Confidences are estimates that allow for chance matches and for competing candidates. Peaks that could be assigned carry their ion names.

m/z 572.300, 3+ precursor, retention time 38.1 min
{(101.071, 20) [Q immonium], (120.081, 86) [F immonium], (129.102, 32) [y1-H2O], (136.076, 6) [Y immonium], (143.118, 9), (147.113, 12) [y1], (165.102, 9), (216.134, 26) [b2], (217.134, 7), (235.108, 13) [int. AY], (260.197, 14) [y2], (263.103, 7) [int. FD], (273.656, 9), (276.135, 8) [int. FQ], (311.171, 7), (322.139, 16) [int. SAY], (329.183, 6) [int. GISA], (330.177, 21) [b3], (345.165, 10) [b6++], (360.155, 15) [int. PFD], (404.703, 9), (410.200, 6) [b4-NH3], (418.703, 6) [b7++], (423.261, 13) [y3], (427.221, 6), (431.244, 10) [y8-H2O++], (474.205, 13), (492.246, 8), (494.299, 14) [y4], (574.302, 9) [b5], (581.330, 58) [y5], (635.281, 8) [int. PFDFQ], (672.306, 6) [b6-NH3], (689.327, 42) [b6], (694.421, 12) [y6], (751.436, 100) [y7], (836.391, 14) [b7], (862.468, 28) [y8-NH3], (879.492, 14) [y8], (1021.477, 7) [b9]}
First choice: SKNPFDFQGISAYIK
Certainty: secure
Formula: C80H119N19O23; Theoretical neutral mass: 1713.8726 Da; Intensity explained: 89%; Backbone bonds with an ion: 12 of 14; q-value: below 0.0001; Residues the ladder does not order: S1-K2, P4-F5

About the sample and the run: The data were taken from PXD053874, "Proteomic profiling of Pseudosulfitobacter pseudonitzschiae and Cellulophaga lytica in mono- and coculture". Species listed for the study: Cellulophaga lytica and Pseudosulfitobacter pseudonitzschiae. Sample details: material: cells from agar colonies; medium: RMAR agar (1.2% agar). Enzyme: trypsin. MS/MS on Orbitrap Exploris 480, fragmentation by HCD.